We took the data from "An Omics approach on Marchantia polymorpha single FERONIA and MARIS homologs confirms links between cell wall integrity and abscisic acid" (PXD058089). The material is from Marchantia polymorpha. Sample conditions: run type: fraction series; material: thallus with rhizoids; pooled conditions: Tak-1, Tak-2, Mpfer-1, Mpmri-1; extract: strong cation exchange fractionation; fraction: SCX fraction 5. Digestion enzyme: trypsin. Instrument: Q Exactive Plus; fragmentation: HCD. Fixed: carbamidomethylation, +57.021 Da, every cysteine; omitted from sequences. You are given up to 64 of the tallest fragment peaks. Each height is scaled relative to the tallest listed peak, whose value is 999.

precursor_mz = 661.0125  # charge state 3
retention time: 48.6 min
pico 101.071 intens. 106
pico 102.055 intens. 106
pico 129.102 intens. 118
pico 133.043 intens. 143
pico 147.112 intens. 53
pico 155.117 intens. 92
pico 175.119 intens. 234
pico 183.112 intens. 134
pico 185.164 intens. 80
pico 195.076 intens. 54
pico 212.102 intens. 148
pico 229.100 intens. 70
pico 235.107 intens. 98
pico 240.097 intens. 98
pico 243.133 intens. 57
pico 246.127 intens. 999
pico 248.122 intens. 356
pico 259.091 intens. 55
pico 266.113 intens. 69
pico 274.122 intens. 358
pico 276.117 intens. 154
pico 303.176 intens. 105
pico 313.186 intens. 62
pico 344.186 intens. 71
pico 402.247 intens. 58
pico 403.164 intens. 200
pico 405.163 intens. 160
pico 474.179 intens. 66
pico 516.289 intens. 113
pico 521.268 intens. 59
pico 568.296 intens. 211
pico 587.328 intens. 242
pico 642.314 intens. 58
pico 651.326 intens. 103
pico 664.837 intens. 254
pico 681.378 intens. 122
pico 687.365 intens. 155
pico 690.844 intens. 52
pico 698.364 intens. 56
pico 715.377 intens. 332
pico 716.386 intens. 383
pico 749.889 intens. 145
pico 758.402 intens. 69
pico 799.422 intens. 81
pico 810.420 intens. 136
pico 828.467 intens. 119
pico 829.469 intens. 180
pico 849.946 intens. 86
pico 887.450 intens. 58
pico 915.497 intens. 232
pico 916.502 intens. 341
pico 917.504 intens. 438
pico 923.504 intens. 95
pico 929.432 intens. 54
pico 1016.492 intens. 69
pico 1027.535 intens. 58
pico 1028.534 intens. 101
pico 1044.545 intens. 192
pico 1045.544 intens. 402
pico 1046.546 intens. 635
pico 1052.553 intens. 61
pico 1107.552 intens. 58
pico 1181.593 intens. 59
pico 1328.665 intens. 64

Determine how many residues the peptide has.
19 amino acid residues.

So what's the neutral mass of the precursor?
1980.016 Da [(m/z − 1.00728) × 3].

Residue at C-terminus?
K, that is, lysine.

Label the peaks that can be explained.
Imm-Q at 101.071; Imm-E at 102.055; y1-H2O at 129.102; y1 at 147.112; b2-NH3 at 195.076; b2 at 212.102; y4 2+ at 246.127; b3-NH3 at 266.113; internal PSK at 313.186; y6 2+ at 344.186; y12 2+ at 664.837; y6 at 687.365; y14 2+ at 749.889; y7 at 758.402; y15 2+ at 799.422; b16 2+ at 810.420; y16 2+ at 849.946; y8 at 887.450; y9 at 1016.492; y12 at 1328.665

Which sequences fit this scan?
- NPATVGLPSKEEAPVEQSK	99%

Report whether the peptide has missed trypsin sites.
Cleavage was missed after K10, for a total of 1.

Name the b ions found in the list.
b2 and b16.